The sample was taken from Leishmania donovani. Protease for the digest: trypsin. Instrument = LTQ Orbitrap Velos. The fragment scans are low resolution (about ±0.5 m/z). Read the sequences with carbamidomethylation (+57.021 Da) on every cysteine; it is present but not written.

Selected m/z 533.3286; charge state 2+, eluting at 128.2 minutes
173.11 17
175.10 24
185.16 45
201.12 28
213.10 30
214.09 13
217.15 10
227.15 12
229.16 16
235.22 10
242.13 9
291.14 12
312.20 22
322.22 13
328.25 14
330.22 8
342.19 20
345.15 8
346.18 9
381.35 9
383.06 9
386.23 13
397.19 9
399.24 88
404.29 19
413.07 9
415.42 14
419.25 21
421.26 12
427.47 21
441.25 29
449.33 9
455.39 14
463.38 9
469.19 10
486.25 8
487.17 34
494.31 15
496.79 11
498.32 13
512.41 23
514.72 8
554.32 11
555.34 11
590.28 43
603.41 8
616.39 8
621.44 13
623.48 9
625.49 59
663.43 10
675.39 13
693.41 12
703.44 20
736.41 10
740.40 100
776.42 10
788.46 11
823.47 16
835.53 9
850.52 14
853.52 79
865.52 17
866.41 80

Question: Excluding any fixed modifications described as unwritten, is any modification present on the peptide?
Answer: No modification to report.

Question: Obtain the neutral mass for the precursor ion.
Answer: The calculation (m/z − 1.00728) × 2 returns 1064.643 Da.

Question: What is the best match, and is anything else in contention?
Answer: VLLDLLSHR
ID confidence: confident, 99%

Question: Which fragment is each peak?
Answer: 175.10 y_1; 312.20 y_2; 399.24 y_3; 512.41 y_4; 625.49 y_5; 740.40 y_6; 853.52 y_7; 427.47 y_7 2+; 213.10 b_2; 441.25 b_4; 554.32 b_5; 494.31 y_4-H2O; 835.53 y_7-H2O; 185.16 a_2

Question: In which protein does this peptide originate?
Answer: Hypothetical_protein_conserved (LDBPK_361030, A0A3S5H817), residues 93 to 101; number of other genes with the same peptide: 1.

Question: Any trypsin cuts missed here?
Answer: Zero.